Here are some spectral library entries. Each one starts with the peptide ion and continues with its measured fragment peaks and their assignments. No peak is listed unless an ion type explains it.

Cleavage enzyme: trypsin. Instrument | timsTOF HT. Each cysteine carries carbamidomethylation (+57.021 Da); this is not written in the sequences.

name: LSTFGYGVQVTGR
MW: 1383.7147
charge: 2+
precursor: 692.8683
mass, int, label
333.189, 1764, y3
432.257, 1995, y4
560.316, 6118, y5
584.296, 1602, y11-NH3^2+
641.328, 1093, a6
659.386, 3096, y6
669.329, 1774, b6
716.406, 10000, y7
936.487, 8398, y9
1083.557, 1237, y10
1166.604, 7612, y11-H2O
Chance of being right: 99%

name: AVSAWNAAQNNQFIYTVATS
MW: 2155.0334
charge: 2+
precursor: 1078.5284
mass, int, label
373.206, 746, internal TVAT
478.248, 817, y5
487.268, 831, a5
515.258, 1925, b5
629.309, 1322, b6
641.314, 2720, y6
700.342, 3275, b7
754.353, 817, b8-NH3
771.371, 2543, b8
1402.649, 3822, b13
1515.736, 5833, b14
1761.842, 7237, b16-H2O
1878.915, 3516, b17
1931.941, 1222, b18-H2O
1949.951, 10000, b18
2051.000, 5201, b19
Chance of being right: 99%

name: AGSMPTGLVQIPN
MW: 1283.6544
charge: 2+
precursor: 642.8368
mass, int, label
213.090, 326, y2-NH3
230.115, 4617, y2
319.145, 312, a4
329.126, 351, b4-H2O
341.218, 1796, internal LVQ
343.198, 1771, y3
347.139, 381, b4
369.214, 1956, internal PTGL
398.241, 346, internal GLVQ
468.282, 2482, internal PTGLV
471.256, 549, y4
527.230, 394, b6-H2O
545.240, 359, b6
570.326, 728, y5
584.251, 515, b7-H2O
596.342, 4819, internal PTGLVQ
602.262, 731, b7
687.352, 1326, a8
697.335, 2428, b8-H2O
715.347, 3826, b8
786.421, 557, a9
796.404, 2057, b9-H2O
814.415, 4602, b9
914.479, 545, a10
924.461, 2634, b10-H2O
938.532, 1979, y9
942.474, 9580, b10
1027.563, 1209, a11
1037.544, 4070, b11-H2O
1055.557, 10000, b11
Chance of being right: 99%